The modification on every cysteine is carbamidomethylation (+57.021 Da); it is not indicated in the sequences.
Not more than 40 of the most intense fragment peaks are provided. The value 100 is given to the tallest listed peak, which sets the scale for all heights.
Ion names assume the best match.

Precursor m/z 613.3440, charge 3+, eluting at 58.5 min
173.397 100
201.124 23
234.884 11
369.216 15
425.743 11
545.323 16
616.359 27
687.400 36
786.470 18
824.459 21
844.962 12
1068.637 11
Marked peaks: 545.32 (y4) | 616.36 (y5) | 687.40 (y6) | 786.47 (y7) | 201.12 (a2) | 369.22 (int LPSA)
Peptide matches:
  DLPSAIVGGLEVAAWLAR (tentative)

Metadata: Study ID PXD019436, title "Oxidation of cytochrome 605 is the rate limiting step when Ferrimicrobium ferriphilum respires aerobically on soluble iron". Organism(s): Ferrimicrobium acidiphilum DSM 19497. Experimental condition: run type: fraction series; strain: DSM 19497; material: cells; fraction: basic reverse phase fraction 05. The protein sample was treated with trypsin for digestion. Tandem mass spectra were obtained on Orbitrap Fusion by means of HCD fragmentation.